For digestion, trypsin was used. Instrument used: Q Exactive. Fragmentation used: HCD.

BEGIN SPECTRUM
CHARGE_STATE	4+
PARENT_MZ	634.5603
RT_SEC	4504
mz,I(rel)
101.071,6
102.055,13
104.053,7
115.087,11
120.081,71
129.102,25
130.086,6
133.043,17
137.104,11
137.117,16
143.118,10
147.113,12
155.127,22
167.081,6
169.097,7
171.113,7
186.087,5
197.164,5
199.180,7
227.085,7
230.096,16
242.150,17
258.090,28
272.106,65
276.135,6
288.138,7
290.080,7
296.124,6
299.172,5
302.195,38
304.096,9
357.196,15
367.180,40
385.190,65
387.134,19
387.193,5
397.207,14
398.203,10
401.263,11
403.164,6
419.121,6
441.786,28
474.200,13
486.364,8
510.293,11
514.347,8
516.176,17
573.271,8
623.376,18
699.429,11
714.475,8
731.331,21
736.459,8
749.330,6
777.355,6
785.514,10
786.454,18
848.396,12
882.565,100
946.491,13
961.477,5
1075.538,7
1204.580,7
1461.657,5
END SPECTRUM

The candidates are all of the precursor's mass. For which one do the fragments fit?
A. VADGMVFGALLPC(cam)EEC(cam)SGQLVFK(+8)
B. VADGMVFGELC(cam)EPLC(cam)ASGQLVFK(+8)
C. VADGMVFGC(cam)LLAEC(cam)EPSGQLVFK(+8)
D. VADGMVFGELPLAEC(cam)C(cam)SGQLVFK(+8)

The answer is VADGMVFGALLPC(cam)EEC(cam)SGQLVFK(+8), option A.

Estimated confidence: almost certain, 99%
Peak annotations:
155.127: y1
302.195: y2
401.263: y3
514.347: y4
699.429: y6
786.454: y7
946.491: y8
1075.538: y9
1204.580: y10
1461.657: y12
731.331: y12++
171.113: b2
474.200: b5
573.271: b6
777.355: b8
848.396: b9
961.477: b10
137.117: y1-H2O
143.118: a2
242.150: internal GAL
276.135: internal FGA
288.138: internal GMV
299.172: internal GQL
304.096: internal DGM
387.134: internal PC(cam)E
403.164: internal DGMV
419.121: internal C(cam)EE
516.176: internal PC(cam)EE
101.071: Q immonium
102.055: E immonium
104.053: M immonium
120.081: F immonium
133.043: C(cam) immonium